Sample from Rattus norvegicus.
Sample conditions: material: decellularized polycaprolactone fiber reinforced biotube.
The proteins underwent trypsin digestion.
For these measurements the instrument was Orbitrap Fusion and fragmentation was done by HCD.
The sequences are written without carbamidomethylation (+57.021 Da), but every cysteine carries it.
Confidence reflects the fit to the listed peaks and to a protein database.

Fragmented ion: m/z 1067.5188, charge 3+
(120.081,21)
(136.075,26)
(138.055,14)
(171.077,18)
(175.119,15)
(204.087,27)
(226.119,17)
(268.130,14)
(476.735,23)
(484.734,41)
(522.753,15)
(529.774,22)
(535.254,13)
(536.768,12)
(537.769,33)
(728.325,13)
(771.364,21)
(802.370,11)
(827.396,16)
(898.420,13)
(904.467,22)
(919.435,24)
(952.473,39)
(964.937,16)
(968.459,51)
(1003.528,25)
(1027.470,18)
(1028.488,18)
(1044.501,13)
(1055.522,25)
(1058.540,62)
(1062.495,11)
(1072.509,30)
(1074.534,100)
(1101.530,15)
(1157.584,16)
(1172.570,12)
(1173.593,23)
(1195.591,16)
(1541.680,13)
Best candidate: IESSSSHVAEGQTLDLNCVVPGQAQVTW(+31.99)R
Estimated probability: 35%
Annotation:
- 1074.534: y9
- 537.769: y9^2
- 1173.593: y10
- 771.364: b15^2
- 1027.470: b10
- 964.937: b18^2
- 827.396: b8
- 175.119: y1
- 1541.680: b15
- 728.325: b7
- 898.420: b9